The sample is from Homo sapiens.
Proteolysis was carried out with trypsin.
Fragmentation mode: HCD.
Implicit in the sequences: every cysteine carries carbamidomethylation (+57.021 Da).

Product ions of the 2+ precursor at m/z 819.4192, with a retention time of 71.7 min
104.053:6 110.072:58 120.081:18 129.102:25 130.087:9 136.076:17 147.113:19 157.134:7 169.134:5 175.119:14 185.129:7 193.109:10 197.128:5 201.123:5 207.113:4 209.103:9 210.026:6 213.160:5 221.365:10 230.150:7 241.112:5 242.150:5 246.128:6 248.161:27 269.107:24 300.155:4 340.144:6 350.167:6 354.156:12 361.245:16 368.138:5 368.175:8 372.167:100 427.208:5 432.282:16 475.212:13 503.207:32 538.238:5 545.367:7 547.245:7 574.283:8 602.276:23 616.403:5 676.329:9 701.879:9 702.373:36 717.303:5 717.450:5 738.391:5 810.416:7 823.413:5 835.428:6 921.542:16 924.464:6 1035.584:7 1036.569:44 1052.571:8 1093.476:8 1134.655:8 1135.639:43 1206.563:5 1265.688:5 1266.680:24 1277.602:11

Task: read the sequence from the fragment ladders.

The precursor at m/z 819.4192 with charge 2+ has a neutral mass of 1636.824 Da.

Reading the y ions from the C-terminus, with water plus a proton (19.018) as the start:
y1 147.113: +128.095 = K
y2 248.161: +101.048 = T
y3 361.245: +113.084 = L/I
y4 432.282: +71.037 = A
y5 545.367: +113.085 = L/I
y6 616.403: +71.036 = A
y7 717.450: +101.047 = T
y9 921.542: +204.092 = a gap, perhaps F + G
y10 1036.569: +115.027 = perhaps D
y11 1135.639: +99.070 = V
y12 1266.680: +131.041 = M
Going from the last y ion to the whole peptide (MH+): 371.15 = a gap, left open

b ladder, starting at 1.007 for a proton, read from the N-terminus:
b(n) 372.167: +371.160 = a gap, left open
b(n) 503.207: +131.040 = M
b(n) 602.276: +99.069 = V
b(n) 717.303: +115.027 = perhaps D
b(n) 1093.476: +376.173 = a gap, left open
b(n) 1206.563: +113.087 = L/I
b(n) 1277.602: +71.039 = A
Remainder from the last b ion to MH+ minus water: 342.22 = a gap, left open

From these steps alone: <gap 371.160>MV<gap 115.027><gap 204.092>TALALTK. L is written for L/I.

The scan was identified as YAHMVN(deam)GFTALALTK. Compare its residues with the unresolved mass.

YAH accounts for the 371.160 gap (calc. 371.159).
N(deam) accounts for the 115.027 gap (calc. 115.027).
GF accounts for the 204.092 gap (calc. 204.090).
Whole peptide: calculated 1636.828 Da, measured 1636.824.

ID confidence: secure, 99%
Peak assignments: 147.113 [y1 +K], 248.161 [y2 +T], 361.245 [y3 +L], 432.282 [y4 +A], 545.367 [y5 +L], 616.403 [y6 +A], 717.450 [y7 +T], 921.542 [y9 +GF], 1036.569 [y10 +N(deam)], 1135.639 [y11 +V], 1266.680 [y12 +M], 702.373 [y13(2+) +H], 372.167 [b3 +YAH], 503.207 [b4 +M], 602.276 [b5 +V], 717.303 [b6 +N(deam)], 1093.476 [b10], 547.245 [b10(2+)], 1206.563 [b11 +L], 1277.602 [b12 +A], 129.102 [y1-18], 130.087 [y1-17], 230.150 [y2-18], 354.156 [b3-18], 538.238 [b10-18(2+)], 207.113 [a2], 475.212 [a4], 574.283 [a5], 810.416 [parent-18(2+)], 157.134 [internal AL-28], 185.129 [internal AL], 209.103 [internal AH], 241.112 [internal HM-28], 269.107 [internal HM], 340.144 [internal AHM], 368.175 [internal HMV], 104.053 [M immonium], 110.072 [H immonium], 120.081 [F immonium], 136.076 [Y immonium]